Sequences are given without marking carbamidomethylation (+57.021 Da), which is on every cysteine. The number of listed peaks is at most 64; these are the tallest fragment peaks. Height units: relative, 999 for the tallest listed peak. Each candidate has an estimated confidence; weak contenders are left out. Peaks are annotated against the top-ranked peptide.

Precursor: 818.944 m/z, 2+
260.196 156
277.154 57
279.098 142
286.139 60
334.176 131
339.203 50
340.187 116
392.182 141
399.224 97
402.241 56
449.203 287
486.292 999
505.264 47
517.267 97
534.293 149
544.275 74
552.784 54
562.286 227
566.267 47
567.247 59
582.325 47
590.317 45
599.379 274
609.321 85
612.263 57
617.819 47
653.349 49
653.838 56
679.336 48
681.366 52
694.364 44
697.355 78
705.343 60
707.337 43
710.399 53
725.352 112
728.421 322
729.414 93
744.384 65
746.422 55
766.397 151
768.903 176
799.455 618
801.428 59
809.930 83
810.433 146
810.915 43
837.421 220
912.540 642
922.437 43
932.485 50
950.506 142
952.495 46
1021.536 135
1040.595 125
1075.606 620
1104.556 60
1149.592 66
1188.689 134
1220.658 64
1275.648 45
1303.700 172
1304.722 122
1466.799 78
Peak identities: 486.292: y4; 912.540: y8; 1075.606: y9; 799.455: y7; 728.421: y6; 449.203: b4; 599.379: y5; 562.286: b5; 260.196: y2; 534.293: a5; 810.433: precursor-NH3^2; 279.098: YD internal; 392.182: LYD internal; 1188.689: y10; 334.176: b3; 340.187: ELP internal; 725.352: b6; 697.355: a6; 544.275: b5-H2O; 277.154: LY internal; 505.264: LYDL internal; 707.337: b6-H2O
Possible peptides:
1) GLYDLYLAELPELK	confident, 99%
Modifications: none
Monoisotopic mass: 1635.8760 Da
Backbone bonds with an ion: 9 of 13
From protein: Adventurous gliding motility protein AglU (aglU, Q1D806)
Location: 274-287
Organism: Myxococcus xanthus
Neutral mass: 1635.873 Da
Order not fixed by the main ion series: G1-Y3, P11-E12, L13-K14
Probable co-eluting peptide: EAHQLGAGSALSLAQALANSAFTAR, charge 3, m/z 819.09; its peaks: 837.421: y8; 922.437: b10; 950.506: y9; 1021.536: y10

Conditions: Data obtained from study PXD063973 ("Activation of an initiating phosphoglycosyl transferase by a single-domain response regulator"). Derived from Myxococcus xanthus DK 1622. The sample: strain: DK1622 background; material: cells. Proteins were subjected to digestion with trypsin. Fragment spectra were generated by HCD and measured on Orbitrap Exploris 480.